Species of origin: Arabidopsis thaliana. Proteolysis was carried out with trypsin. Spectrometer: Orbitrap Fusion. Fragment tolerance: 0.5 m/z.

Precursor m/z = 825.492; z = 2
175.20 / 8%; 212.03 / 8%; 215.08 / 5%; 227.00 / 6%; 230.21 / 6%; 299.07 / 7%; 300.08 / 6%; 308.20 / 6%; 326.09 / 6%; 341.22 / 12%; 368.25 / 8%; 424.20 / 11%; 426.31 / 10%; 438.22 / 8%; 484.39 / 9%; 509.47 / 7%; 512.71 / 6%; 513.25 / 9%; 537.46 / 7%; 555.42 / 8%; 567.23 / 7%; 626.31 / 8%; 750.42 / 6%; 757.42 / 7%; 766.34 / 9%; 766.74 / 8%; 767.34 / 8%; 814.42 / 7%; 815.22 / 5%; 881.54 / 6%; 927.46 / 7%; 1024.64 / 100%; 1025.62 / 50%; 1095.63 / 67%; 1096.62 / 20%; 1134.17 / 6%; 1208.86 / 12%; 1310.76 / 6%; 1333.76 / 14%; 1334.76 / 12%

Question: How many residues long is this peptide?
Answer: 15 residues long.

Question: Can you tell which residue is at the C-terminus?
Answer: The residue is arginine (R).

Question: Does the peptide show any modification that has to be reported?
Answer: Yes. To be listed: carbamidomethylation on C10.

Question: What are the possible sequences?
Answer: VIQTLAPLGC[Carbamidomethyl]LPIVR (confident)

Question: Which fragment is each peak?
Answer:
175.20: y1
484.39: y4
757.42: y6
814.42: y7
927.46: y8
1024.64: y9
513.25: y9++
1095.63: y10
1208.86: y11
341.22: b3
555.42: b5
626.31: b6
424.20: b4-H2O
537.46: b5-H2O
1025.62: y9 isotope
1096.62: y10 isotope

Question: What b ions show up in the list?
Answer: b3, b5 and b6.